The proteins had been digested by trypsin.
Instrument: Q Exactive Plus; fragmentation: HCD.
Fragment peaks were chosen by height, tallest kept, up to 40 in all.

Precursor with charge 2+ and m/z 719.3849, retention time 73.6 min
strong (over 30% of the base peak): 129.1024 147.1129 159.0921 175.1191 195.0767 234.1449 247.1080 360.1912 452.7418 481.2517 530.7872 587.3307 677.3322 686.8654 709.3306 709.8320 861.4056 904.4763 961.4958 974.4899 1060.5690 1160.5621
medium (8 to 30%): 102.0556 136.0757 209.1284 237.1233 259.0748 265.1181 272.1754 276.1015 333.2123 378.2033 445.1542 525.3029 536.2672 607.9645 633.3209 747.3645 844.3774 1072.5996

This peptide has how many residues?
The peptide is 13 residues long.

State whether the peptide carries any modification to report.
No, none to report.

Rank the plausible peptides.
YTIVGPGTIHSHR (confidence 99%)

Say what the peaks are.
y(1) 175.1191; y(4) 536.2672; y(8) 904.4763; y(8)²⁺ 452.7418; y(9) 961.4958; y(9)²⁺ 481.2517; y(10) 1060.5690; y(10)²⁺ 530.7872; y(11)²⁺ 587.3307; b(2) 265.1181; b(3) 378.2033; b(2)-H2O 247.1080; b(3)-H2O 360.1912; a(2) 237.1233; imm(Y) 136.0757
Looks chimeric with: QM[Oxidation]WINNGNEVSK, 2+, precursor 718.33. Ions: y(1) 147.1129; y(2) 234.1449; b(2) 276.1015; y(3) 333.2123; y(6) 633.3209; y(7) 747.3645; y(8) 861.4056; y(9) 974.4899